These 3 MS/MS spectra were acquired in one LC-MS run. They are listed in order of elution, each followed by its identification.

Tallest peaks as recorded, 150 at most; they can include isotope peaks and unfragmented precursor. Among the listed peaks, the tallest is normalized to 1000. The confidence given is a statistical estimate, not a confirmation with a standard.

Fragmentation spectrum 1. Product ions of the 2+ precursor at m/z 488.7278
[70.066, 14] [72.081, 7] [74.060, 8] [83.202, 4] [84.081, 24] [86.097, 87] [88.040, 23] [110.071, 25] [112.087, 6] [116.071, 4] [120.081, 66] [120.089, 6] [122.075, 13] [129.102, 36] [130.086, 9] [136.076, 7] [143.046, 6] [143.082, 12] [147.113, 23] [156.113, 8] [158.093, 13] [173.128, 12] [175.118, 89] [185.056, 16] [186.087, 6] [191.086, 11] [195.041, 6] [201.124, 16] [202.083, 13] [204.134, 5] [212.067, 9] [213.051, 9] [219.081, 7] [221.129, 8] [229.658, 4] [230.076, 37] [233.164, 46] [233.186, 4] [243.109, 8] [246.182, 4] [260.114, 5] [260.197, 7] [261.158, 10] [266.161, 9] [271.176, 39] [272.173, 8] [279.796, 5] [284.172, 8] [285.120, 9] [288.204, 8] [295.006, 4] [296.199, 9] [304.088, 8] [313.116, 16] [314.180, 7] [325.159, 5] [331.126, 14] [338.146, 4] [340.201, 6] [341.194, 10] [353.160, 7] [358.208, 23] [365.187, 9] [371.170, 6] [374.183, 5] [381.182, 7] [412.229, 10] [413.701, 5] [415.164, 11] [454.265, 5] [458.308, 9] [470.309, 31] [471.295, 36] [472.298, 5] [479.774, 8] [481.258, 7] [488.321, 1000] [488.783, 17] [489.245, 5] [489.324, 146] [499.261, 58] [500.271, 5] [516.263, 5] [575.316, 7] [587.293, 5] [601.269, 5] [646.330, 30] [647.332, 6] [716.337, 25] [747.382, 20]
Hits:
#1 DNTFSAGHK (almost certain)
Mods: none
Molecular formula: C41H61N13O15
Error: +0.0 ppm
Matched intensity: 20%
Backbone bonds with an ion: 7 of 8
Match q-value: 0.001
Assigned peaks:
y1+ +K: 147.113
y2+ +H: 284.172
y3+ +G: 341.194
y4+ +A: 412.229
y5+ +S: 499.261
y6+ +F: 646.330
y7+ +T: 747.382
b2+ +DN: 230.076
b3+ +T: 331.126
y1-H2O+: 129.102
y1-NH3+: 130.086
y2-H2O+: 266.161
y5-H2O+: 481.258
y7-H2O++: 365.187
b2-H2O+: 212.067
b2-NH3+: 213.051
b3-H2O+: 313.116
a1+: 88.040
a2+: 202.083
Imm-T: 74.060
Imm-K-NH3: 84.081
Imm-H: 110.071
Imm-F: 120.081
y6+ isotope: 647.332

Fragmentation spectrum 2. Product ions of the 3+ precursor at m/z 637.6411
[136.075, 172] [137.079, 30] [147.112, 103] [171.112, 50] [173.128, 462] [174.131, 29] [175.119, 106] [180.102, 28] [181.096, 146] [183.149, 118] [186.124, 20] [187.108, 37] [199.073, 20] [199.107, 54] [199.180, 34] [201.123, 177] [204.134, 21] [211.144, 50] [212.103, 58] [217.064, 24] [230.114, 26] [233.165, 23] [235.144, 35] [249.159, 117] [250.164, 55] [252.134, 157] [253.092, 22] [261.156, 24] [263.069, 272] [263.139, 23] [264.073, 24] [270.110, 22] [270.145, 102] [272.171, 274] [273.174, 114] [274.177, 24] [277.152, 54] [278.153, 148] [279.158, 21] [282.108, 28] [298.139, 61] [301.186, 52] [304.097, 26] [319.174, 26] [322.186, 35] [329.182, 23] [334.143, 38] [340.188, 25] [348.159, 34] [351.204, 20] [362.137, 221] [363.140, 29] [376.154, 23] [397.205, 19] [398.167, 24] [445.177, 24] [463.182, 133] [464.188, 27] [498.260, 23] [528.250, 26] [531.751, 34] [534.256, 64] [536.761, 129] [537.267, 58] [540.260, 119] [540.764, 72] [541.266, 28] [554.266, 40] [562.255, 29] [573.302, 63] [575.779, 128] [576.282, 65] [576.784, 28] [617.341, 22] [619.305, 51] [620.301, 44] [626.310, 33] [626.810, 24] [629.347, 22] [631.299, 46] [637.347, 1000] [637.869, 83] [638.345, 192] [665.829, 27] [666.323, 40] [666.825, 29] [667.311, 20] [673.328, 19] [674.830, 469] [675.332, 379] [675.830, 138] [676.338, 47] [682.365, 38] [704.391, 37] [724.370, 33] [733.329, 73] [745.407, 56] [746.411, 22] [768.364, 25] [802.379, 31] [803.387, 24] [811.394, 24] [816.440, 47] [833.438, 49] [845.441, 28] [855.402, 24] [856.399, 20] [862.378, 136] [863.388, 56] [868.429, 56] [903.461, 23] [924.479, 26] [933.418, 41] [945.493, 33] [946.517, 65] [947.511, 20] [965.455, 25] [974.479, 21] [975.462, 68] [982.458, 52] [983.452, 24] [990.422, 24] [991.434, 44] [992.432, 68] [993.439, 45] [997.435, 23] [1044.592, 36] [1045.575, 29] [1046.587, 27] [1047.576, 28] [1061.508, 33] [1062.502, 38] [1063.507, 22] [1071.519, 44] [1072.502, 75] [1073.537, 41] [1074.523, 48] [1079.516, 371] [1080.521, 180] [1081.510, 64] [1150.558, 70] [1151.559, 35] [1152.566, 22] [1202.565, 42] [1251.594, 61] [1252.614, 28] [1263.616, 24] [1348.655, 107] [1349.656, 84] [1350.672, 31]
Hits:
#1 SLM[+15.9949]DVPTAPNGEKFEMK selected as M+1 (almost certain)
Mods: oxidation on M3
Molecular formula: C82H132N20O28S2
Matched intensity: 52%
Backbone bonds with an ion: 14 of 16
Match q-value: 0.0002
Assigned peaks:
y1+ +K: 147.112
y2+ +M: 278.153
y4+ +FE: 554.266
y5+ +K: 682.365
y6+ +E: 811.394
y7+ +G: 868.429
y8+ +N: 982.458
y9+ +P: 1079.516
y9++: 540.260
y10+ +A: 1150.558
y10++: 575.779
y11+ +T: 1251.594
y11++: 626.310
y12+ +P: 1348.655
y12++: 674.830
y13++ +V: 724.370
y15++ +M[+15.9949]D: 855.402
b2+ +SL: 201.123
b3+ +M[+15.9949]: 348.159
b4+ +D: 463.182
b5+ +V: 562.255
y6-H2O++: 397.205
y8-NH3+: 965.455
y9-H2O+: 1061.508
y9-NH3+: 1062.502
y9-NH3++: 531.751
y12-H2O++: 665.829
y12-NH3++: 666.323
b4-H2O+: 445.177
b11-H2O+: 1081.510
a2+: 173.128
a5+: 534.256
precursor-H2O+++: 631.299
int. PT-CO: 171.112
int. PT-H2O: 181.096
int. PT: 199.107
int. PN: 212.103
int. PTA-H2O: 252.134
int. M[+15.9949]D: 263.069
int. PTA: 270.145
int. M[+15.9949]DV: 362.137
int. LM[+15.9949]D: 376.154
int. PNGE: 398.167
int. PNGEKF: 673.328
a2+ isotope: 174.131
int. M[+15.9949]D isotope: 264.073
y2+ isotope: 279.158
int. M[+15.9949]DV isotope: 363.140
b4+ isotope: 464.188
y9++ isotope: 540.764
y9++ 2nd isotope: 541.266
y10++ isotope: 576.282
y10++ 2nd isotope: 576.784
y11++ isotope: 626.810
y12-NH3++ isotope: 666.825
y12++ isotope: 675.332
y12++ 2nd isotope: 675.830
y12++ 3rd isotope: 676.338
y8+ isotope: 983.452
y9-NH3+ isotope: 1063.507
y9+ isotope: 1080.521
y10+ isotope: 1151.559
y10+ 2nd isotope: 1152.566
y12+ isotope: 1349.656

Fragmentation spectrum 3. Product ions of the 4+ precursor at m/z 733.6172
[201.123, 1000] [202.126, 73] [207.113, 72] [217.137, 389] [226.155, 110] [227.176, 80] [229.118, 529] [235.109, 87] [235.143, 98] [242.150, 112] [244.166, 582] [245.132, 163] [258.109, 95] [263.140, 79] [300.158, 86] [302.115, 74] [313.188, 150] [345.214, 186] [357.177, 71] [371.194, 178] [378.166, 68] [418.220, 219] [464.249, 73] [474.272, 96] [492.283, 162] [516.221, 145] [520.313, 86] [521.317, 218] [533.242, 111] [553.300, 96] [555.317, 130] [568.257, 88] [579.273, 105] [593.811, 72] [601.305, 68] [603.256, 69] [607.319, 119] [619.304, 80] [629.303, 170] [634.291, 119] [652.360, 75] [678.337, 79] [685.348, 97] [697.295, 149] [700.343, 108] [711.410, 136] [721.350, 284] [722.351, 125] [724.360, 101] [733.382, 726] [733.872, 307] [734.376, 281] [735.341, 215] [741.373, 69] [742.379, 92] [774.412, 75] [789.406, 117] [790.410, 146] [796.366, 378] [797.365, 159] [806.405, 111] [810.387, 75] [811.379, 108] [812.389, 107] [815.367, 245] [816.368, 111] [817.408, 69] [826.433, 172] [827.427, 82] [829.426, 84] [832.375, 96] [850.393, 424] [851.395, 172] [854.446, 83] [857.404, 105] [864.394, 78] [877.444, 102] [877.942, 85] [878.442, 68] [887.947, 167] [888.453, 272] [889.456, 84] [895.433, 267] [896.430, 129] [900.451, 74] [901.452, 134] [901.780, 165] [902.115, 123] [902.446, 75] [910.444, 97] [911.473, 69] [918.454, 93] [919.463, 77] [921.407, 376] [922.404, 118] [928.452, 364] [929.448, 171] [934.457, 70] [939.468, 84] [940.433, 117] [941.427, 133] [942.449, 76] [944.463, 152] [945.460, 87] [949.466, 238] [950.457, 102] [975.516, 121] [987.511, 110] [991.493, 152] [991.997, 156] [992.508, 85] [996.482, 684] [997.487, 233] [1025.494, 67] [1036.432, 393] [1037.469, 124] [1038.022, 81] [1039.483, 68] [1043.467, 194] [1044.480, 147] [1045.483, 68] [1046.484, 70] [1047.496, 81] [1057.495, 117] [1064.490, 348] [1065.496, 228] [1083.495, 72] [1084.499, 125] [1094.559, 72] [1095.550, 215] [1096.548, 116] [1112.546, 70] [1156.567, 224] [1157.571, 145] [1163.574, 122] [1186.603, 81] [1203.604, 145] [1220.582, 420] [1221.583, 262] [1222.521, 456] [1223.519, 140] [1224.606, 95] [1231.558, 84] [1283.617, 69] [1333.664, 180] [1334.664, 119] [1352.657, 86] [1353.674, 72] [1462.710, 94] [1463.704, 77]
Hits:
#1 VESSFGHIADLPSKELGVDVENDFTPK selected as M+1 (almost certain)
Mods: none
Molecular formula: C130H200N32O45
Matched intensity: 41%
Backbone bonds with an ion: 17 of 26
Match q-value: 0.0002
Assigned peaks:
y2+ +PK: 244.166
y3+ +T: 345.214
y4+ +F: 492.283
y6+ +ND: 721.350
y7+ +E: 850.393
y8+ +V: 949.466
y9+ +D: 1064.490
y10+ +V: 1163.574
y11+ +G: 1220.582
y12+ +L: 1333.664
y13+ +E: 1462.710
y16++ +PSK: 887.947
y25+++: 901.452
y26+++ +E: 944.463
b2+ +VE: 229.118
b8+: 857.404
b9+ +A: 928.452
b10+ +D: 1043.467
b11+ +L: 1156.567
b19++: 991.493
y2-H2O+: 226.155
y4-H2O+: 474.272
y7-H2O+: 832.375
y9-H2O+: 1046.484
b9-H2O+: 910.444
a2+: 201.123
a8+: 829.426
int. IAD: 300.158
int. PSK: 313.188
int. GVDV: 371.194
int. PSKEL: 555.317
a2+ isotope: 202.126
y6+ isotope: 722.351
y7+ isotope: 851.395
y16++ isotope: 888.453
y25+++ isotope: 901.780
y25+++ 2nd isotope: 902.115
y25+++ 3rd isotope: 902.446
b9+ isotope: 929.448
b19++ isotope: 991.997
b10+ isotope: 1044.480
b10+ 2nd isotope: 1045.483
y9-H2O+ isotope: 1047.496
y9+ isotope: 1065.496
b11+ isotope: 1157.571
y11+ isotope: 1221.583
y12+ isotope: 1334.664
y13+ isotope: 1463.704

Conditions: Organism(s): Maribacter sp. MAR_2009_72. The study asks how particle-associated Maribacter strains degrade laminarin without a canonical polysaccharide utilization locus. Maribacter sp. MAR_2009_72 was grown on limiting casamino acids alone or with added laminarin, glucose or galactose, in triplicate cultures, and whole-cell proteomes were compared. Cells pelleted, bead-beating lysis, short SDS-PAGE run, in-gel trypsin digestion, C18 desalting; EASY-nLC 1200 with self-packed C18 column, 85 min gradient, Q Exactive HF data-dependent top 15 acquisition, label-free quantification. The enzyme used for digestion was trypsin. The measurements used Q Exactive HF as the mass spectrometer and HCD for fragmentation.